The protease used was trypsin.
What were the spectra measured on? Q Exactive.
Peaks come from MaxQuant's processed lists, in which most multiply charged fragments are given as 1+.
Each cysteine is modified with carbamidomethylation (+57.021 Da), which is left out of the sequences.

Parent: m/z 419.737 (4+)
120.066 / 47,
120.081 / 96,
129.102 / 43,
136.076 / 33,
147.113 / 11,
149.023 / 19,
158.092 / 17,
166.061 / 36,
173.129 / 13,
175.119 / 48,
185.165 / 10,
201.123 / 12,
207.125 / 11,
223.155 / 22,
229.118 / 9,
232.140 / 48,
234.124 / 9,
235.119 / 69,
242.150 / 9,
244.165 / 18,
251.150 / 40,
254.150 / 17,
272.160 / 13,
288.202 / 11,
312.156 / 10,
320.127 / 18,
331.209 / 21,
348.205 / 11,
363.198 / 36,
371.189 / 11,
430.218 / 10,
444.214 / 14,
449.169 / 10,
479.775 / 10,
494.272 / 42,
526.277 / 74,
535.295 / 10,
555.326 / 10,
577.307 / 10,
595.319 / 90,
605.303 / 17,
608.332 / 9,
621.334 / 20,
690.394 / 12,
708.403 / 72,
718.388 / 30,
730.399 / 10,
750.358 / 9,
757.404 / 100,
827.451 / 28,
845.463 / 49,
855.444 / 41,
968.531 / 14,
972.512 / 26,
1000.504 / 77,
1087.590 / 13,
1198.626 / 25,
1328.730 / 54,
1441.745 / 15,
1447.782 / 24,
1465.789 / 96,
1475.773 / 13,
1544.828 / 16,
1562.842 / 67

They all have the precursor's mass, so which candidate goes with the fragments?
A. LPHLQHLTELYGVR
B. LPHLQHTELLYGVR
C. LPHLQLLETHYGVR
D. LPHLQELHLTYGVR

D, sequence LPHLQELHLTYGVR.

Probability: 99%
Fragment ions: Imm-Y 136.076, y1-NH3 158.092, y1 175.119, internal PH-CO 207.125, internal HL-CO 223.155, internal PH 235.119, internal LQ 242.150, internal HL 251.150, y3 331.209, b3 348.205, y9+++ 363.198, y8++ 479.775, y4 494.272, y9-H2O++ 535.295, y5-H2O 577.307, y5 595.319, internal PHLQE 605.303, y10++ 608.332, y6-H2O 690.394, y6 708.403, b6 718.388, y7-H2O 827.451, y7 845.463, b8 968.531, y9 1087.590, y10-NH3 1198.626, y11 1328.730, y12-H2O 1447.782, y12 1465.789, y13-H2O 1544.828, y13 1562.842